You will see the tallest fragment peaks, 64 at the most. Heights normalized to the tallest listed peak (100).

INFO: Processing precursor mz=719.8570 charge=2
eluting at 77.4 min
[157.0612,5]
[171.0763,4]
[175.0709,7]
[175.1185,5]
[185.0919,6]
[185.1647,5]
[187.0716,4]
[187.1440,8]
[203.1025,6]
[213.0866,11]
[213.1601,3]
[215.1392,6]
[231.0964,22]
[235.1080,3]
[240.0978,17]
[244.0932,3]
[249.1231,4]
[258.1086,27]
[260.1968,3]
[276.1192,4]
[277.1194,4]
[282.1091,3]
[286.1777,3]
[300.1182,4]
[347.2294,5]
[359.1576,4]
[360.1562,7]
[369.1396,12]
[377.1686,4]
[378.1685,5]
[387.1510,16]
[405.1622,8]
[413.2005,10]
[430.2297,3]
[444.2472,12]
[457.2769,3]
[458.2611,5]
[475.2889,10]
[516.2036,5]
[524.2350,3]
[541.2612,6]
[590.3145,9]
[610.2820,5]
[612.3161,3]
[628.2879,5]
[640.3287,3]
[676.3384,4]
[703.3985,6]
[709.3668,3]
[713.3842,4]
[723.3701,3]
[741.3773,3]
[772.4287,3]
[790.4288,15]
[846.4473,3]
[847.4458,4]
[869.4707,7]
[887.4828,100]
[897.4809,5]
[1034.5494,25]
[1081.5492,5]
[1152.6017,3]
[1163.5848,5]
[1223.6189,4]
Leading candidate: SSTEFPSLDQSLK
Certainty: 0.99
Modified residues: none; Elemental formula: C62H99N15O24; Matched intensity: 71%; From protein: Glycine cleavage T protein (Aminomethyl transferase) (gcvT, Q1LMB7); Organism: Cupriavidus metallidurans; Measured neutral mass: 1437.699 Da
Interpreted peaks:
- 157.0612: b2-H2O
- 175.0709: b2
- 185.0919: PS internal
- 203.1025: TE-CO internal
- 213.0866: TE-H2O internal
- 231.0964: TE internal
- 244.0932: DQ internal
- 249.1231: EF-CO internal
- 258.1086: b3-H2O
- 260.1968: y2
- 276.1192: b3
- 277.1194: EF internal
- 347.2294: y3
- 360.1562: TEF-H2O internal
- 377.1686: a4
- 378.1685: TEF internal
- 387.1510: b4-H2O
- 405.1622: b4
- 413.2005: PSLD internal
- 444.2472: y8 2+
- 457.2769: y4-H2O
- 458.2611: y4-NH3
- 475.2889: y4
- 541.2612: PSLDQ internal
- 590.3145: y5
- 676.3384: y12 2+
- 703.3985: y6
- 772.4287: y7-H2O
- 790.4288: y7
- 869.4707: y8-H2O
- 887.4828: y8
- 1034.5494: y9
- 1163.5848: y10

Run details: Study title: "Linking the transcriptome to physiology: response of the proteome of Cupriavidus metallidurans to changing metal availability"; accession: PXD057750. The biological material was derived from Cupriavidus metallidurans CH34. The sample: medium: Tris-buffered mineral salt medium with sodium gluconate. The peptides result from digestion with trypsin. Instrument = Orbitrap Exploris 480; fragmentation = HCD.